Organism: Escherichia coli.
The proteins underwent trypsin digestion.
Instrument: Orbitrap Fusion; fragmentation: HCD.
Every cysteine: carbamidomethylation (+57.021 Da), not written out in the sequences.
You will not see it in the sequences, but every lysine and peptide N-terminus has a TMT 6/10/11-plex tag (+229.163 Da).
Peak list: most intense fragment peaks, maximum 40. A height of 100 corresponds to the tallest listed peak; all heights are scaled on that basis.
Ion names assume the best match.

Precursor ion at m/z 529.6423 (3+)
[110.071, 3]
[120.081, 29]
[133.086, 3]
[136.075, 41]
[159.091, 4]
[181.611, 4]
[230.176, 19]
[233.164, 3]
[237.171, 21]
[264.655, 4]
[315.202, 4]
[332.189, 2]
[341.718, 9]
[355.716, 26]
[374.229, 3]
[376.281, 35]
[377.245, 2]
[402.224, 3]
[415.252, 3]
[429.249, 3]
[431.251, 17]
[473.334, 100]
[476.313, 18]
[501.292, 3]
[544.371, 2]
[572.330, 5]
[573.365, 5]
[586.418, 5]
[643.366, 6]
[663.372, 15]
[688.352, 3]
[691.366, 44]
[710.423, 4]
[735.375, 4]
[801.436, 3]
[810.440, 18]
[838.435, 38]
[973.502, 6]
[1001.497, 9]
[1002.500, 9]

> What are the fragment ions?
  376.281 y1 +K
  473.334 y2 +P
  237.171 y2++
  586.418 y3 +L
  374.229 b2 +GS
  431.251 b3 +G
  691.366 b5 +PY
  838.435 b6 +F
  1001.497 b7 +Y
  663.372 a5
  810.440 a6
  120.081 immonium F
  136.075 immonium Y
  1002.500 b7 M+1

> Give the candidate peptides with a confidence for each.
GSGPYFYLPK
Est. probability: 0.99

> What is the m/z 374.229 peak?
That peak, m/z 374.229, is b2: the first 2 residues (GS), charge 1+.

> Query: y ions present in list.
y1, y2 and y3.

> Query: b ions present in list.
b2, b3, b5, b6 and b7.

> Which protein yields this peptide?
Malate synthase A (aceB, P08997), residues 206 to 215.